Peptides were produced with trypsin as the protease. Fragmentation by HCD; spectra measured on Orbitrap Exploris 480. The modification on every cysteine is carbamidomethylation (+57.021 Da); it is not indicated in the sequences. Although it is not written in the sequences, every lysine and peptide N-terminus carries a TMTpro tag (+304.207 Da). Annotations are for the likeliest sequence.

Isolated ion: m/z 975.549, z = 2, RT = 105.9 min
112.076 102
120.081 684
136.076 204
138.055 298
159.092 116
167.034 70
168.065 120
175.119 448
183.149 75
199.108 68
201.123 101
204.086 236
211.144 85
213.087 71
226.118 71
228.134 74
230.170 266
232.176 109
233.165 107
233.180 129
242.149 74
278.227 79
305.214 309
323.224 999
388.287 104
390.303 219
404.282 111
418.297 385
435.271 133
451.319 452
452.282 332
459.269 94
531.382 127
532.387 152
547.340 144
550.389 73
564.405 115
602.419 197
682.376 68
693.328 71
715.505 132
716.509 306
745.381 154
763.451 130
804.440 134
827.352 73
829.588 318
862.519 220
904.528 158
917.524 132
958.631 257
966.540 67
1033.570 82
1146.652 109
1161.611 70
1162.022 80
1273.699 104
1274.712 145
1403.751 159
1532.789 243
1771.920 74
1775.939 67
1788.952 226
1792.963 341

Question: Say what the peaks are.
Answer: {"175.119": "y1", "435.271": "y3", "904.528": "y7", "1033.570": "y8", "1146.652": "y9", "1274.712": "y10", "1403.751": "y11", "1532.789": "y12", "418.297": "b1", "547.340": "b2", "804.440": "b4", "917.524": "b5", "1273.699": "b8", "390.303": "a1", "966.540": "p-H2O(2+)", "120.081": "imm(F)", "305.214": "intact tag"}

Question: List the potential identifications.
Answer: LEEQLENLIEFIR
Probability: 0.99

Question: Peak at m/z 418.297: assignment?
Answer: The ion observed at m/z 418.297 is b1. It represents the first residue (L), charge 1+.